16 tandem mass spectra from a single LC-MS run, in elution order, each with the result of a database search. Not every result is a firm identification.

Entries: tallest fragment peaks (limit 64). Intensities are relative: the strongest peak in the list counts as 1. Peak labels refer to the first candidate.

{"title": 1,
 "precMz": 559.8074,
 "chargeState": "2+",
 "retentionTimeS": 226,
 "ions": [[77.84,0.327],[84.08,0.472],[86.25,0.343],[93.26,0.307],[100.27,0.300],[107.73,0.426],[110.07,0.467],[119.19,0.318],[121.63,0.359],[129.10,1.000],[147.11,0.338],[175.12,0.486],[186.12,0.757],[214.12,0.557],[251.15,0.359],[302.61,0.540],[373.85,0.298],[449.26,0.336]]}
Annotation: none made
Sequence: no confident match

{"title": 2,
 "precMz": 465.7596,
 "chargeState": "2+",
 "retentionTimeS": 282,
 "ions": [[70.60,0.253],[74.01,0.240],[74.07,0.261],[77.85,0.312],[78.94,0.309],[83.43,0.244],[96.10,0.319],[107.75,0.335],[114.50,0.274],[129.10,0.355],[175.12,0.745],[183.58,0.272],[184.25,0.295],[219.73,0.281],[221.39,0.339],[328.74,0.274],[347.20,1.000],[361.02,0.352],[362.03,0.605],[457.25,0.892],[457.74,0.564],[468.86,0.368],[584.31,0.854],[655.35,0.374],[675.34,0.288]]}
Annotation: 175.12 -> y1 | 347.20 -> y3 | 675.34 -> y6 | 584.31 -> b5 | 655.35 -> b6 | 457.25 -> p-NH3(2+)
Sequence: RVNVDATR
Match confidence: 0.65
Other candidates: none in contention

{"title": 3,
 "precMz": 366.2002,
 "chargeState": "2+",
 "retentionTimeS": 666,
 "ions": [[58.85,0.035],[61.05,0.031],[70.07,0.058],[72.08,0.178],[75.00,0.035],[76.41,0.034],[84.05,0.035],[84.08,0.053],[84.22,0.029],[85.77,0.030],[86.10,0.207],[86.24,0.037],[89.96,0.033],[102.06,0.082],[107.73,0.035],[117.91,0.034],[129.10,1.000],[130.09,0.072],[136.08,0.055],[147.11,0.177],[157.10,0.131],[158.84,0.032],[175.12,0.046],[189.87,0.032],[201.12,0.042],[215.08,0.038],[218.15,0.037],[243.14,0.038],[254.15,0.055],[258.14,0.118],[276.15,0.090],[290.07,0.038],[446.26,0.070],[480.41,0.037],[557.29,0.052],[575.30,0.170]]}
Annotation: 147.11 -> y1 | 276.15 -> y2 | 446.26 -> y4 | 575.30 -> y5 | 157.10 -> b2 | 130.09 -> y1-NH3 | 557.29 -> y5-H2O | 129.10 -> a2 | 258.14 -> a3 | 243.14 -> int. IE | 72.08 -> imm V | 84.05 -> imm E-H2O | 84.08 -> imm K-NH3 | 86.10 -> imm L/I | 102.06 -> imm E
Sequence: GVEGIEK
Match confidence: 0.70
Other candidates: none in contention

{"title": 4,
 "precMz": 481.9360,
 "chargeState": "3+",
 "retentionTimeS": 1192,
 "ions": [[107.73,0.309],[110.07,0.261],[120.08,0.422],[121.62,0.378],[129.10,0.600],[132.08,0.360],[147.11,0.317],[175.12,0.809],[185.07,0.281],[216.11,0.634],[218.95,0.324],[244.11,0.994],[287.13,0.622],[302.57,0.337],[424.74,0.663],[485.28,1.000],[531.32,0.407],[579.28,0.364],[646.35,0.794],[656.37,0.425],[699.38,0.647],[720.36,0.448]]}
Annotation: 147.11 -> y1 | 531.32 -> y4 | 646.35 -> y5 | 485.28 -> b5 | 699.38 -> b7 | 129.10 -> y1-H2O
Sequence: SRGALVDVDEVRK
Match confidence: 0.90
Other candidates: none in contention
PTMs: none
Precursor error: +1.4 ppm

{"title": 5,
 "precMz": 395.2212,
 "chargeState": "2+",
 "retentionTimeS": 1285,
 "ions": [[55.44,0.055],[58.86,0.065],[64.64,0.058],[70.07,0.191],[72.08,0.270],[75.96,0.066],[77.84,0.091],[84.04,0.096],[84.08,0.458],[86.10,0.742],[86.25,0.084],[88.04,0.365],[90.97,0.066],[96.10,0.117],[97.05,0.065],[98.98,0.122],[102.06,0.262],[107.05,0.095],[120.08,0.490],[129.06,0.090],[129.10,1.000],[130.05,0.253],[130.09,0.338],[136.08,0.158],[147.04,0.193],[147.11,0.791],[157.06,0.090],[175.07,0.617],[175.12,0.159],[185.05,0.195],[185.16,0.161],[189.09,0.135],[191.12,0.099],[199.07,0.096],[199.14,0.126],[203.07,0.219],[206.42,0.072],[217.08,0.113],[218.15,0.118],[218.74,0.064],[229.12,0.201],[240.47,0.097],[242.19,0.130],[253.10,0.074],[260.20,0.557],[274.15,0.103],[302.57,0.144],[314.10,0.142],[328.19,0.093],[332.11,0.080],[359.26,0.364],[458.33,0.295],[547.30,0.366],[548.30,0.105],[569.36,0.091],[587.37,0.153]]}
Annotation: 147.11 -> y1 | 359.26 -> y3 | 458.33 -> y4 | 587.37 -> y5 | 203.07 -> b2 | 332.11 -> b3 | 129.10 -> y1-H2O | 130.09 -> y1-NH3 | 569.36 -> y5-H2O | 185.05 -> b2-H2O | 314.10 -> b3-H2O | 175.07 -> a2 | 72.08 -> imm V | 84.04 -> imm E-H2O | 84.08 -> imm K-NH3 | 86.10 -> imm L/I | 88.04 -> imm D | 102.06 -> imm E
Sequence: SDEVLVK
Match confidence: 0.45
Other candidates: none in contention

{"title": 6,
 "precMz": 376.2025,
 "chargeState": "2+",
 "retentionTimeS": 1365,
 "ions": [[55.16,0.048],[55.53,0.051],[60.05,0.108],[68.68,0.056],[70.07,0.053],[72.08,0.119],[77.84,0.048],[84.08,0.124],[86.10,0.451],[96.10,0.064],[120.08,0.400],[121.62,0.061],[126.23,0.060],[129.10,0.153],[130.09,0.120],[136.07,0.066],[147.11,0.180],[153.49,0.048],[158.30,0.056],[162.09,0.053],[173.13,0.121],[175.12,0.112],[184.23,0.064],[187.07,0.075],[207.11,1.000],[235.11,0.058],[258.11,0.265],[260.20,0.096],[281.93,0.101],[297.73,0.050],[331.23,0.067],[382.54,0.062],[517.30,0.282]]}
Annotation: 147.11 -> y1 | 260.20 -> y2 | 331.23 -> y3 | 517.30 -> y5 | 235.11 -> b2 | 129.10 -> y1-H2O | 130.09 -> y1-NH3 | 60.05 -> a1 | 207.11 -> a2 | 187.07 -> int. GE | 258.11 -> int. GEA | 84.08 -> imm K-NH3 | 86.10 -> imm L/I | 120.08 -> imm F
Sequence: SFGEALK
Match confidence: 0.60
Other candidates: none in contention

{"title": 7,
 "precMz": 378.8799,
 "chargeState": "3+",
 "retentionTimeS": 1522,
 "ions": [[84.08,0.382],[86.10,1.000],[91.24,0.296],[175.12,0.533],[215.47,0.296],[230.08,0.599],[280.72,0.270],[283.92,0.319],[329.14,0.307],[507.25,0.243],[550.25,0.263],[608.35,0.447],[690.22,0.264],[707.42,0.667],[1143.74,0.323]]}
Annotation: 175.12 -> y1 | 608.35 -> y5 | 707.42 -> y6 | 329.14 -> b3 | 84.08 -> imm K-NH3
Sequence: VDNVVASFKR
Match confidence: 0.90
Other candidates: none in contention
PTMs: none
Precursor error: -1.3 ppm

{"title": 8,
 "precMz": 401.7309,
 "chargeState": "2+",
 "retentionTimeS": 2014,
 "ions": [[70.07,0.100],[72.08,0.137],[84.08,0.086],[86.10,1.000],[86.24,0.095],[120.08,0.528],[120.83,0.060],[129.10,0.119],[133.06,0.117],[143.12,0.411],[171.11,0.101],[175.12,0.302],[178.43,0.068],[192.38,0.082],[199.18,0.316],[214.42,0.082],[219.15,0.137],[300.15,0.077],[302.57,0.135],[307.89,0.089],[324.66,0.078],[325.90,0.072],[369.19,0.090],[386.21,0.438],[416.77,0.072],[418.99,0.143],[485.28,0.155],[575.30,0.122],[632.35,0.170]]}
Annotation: 175.12 -> y1 | 386.21 -> y3 | 485.28 -> y4 | 632.35 -> y5 | 171.11 -> b2 | 369.19 -> y3-NH3 | 143.12 -> a2 | 70.07 -> imm P | 72.08 -> imm V | 86.10 -> imm L/I | 120.08 -> imm F
Sequence: GLFVPNR
Match confidence: 0.70
Other candidates: none in contention

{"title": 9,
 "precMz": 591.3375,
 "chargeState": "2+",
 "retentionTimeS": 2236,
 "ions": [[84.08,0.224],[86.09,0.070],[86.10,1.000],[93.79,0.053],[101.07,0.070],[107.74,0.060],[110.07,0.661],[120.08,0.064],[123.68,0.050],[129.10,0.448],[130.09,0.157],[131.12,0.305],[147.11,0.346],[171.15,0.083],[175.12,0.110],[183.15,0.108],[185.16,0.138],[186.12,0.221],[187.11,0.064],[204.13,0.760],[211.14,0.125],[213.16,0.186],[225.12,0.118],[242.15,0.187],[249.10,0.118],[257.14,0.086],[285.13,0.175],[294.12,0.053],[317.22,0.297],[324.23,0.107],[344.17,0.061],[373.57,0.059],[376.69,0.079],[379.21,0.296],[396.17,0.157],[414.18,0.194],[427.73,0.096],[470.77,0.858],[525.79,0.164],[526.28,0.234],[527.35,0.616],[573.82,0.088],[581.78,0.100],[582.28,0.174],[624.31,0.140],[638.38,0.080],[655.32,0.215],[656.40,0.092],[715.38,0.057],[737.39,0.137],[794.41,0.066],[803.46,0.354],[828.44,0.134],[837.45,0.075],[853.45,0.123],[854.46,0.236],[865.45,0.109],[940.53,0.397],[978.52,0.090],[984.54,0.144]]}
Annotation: 147.11 -> y1 | 204.13 -> y2 | 317.22 -> y3 | 865.45 -> b7 | 129.10 -> y1-H2O | 130.09 -> y1-NH3 | 186.12 -> y2-H2O | 187.11 -> y2-NH3 | 84.08 -> imm K-NH3 | 86.10 -> imm L/I
Sequence: KSYAKTWIGK
Match confidence: 0.35
Other candidates: none in contention

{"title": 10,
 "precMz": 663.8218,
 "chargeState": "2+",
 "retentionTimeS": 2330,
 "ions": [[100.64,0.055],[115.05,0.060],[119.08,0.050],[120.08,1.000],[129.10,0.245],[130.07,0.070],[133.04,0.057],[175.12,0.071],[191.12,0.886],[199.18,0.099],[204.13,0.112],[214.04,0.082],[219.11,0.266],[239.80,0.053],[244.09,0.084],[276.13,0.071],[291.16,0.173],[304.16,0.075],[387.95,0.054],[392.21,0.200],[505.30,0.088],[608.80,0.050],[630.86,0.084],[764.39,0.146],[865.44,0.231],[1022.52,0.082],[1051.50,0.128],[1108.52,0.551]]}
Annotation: 175.12 -> y1 | 276.13 -> b2 | 1051.50 -> b9 | 120.08 -> imm F
Sequence: FQSMSVEELTR
Match confidence: 0.55
Other candidates: none in contention

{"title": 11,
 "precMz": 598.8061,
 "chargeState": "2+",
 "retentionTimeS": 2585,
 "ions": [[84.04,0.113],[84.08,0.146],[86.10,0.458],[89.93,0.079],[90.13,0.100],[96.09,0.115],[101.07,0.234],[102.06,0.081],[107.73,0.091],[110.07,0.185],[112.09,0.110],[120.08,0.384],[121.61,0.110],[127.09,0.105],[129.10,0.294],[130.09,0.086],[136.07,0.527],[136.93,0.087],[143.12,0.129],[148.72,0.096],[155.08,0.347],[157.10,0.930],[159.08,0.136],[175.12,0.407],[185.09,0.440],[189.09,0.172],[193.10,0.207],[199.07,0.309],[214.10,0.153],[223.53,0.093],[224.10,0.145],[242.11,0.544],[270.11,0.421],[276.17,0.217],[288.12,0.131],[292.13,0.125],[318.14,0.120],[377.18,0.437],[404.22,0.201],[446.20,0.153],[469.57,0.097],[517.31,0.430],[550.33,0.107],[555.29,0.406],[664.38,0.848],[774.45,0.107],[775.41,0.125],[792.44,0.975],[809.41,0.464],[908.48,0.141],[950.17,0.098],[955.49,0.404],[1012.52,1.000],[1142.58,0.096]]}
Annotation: none made
Sequence: none found

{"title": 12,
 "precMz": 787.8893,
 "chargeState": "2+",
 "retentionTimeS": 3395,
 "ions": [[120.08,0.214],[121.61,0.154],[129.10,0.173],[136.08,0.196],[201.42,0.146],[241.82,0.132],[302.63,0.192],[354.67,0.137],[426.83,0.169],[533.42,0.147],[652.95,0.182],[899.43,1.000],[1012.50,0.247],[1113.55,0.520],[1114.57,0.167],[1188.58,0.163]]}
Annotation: 899.43 -> y7 | 1012.50 -> y8 | 1113.55 -> y9 | 120.08 -> imm F | 136.08 -> imm Y
Sequence: SSTSVTIPETYFSR
Match confidence: 0.60
Other candidates: none in contention

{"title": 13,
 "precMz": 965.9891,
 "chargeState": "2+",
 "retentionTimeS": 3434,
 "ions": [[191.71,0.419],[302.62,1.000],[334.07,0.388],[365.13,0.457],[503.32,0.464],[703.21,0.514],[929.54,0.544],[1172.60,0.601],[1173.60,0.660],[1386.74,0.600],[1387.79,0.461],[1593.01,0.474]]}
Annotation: 503.32 -> y5 | 929.54 -> y9 | 1386.74 -> y13
Sequence: EDTAQTINEAQNLGISVK
Match confidence: 0.60
Other candidates: none in contention

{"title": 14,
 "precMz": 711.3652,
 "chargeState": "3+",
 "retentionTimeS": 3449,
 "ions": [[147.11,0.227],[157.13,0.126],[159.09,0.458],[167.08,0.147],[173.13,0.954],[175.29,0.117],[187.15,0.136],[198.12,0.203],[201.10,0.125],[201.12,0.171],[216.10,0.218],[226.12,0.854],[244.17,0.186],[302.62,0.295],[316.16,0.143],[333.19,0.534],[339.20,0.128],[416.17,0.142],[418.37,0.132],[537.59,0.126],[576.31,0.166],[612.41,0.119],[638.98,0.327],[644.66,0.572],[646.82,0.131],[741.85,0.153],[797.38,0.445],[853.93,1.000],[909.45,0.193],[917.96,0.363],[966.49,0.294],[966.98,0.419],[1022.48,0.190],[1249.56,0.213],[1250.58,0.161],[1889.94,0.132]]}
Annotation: none made
Sequence: not identified

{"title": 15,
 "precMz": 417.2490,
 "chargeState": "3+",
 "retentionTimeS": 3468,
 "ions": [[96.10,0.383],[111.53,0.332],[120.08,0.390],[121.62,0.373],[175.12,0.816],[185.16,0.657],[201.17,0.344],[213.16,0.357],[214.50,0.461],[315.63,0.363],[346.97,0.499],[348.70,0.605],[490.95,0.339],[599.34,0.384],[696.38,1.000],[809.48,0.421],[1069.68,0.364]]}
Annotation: none made
Sequence: no peptide assigned

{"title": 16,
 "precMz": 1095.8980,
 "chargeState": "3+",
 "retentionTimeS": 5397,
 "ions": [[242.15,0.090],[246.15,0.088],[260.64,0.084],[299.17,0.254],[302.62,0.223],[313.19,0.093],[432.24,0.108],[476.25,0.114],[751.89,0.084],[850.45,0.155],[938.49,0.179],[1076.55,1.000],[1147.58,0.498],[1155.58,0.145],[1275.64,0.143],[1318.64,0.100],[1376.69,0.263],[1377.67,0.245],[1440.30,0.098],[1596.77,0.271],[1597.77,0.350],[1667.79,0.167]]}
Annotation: none made
Sequence: unassigned
Part of the spectrum fits: NALQLESTVAGAYIALAGYTQAPEASFLWAR, 3+, precursor 1094.90. Ions: 246.15 -> y2 | 299.17 -> b3 | 432.24 -> y3 | 1076.55 -> y9 | 1275.64 -> y11 | 1596.77 -> y14

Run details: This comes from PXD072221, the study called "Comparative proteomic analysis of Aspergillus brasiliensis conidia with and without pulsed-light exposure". Derived from Aspergillus brasiliensis CBS 101740. Sample conditions: strain: CBS 101740; material: conidia; treatment: pulsed light; dose: 1.24 J/cm2. Protein cleavage by trypsin. The spectra were recorded on Q Exactive HF.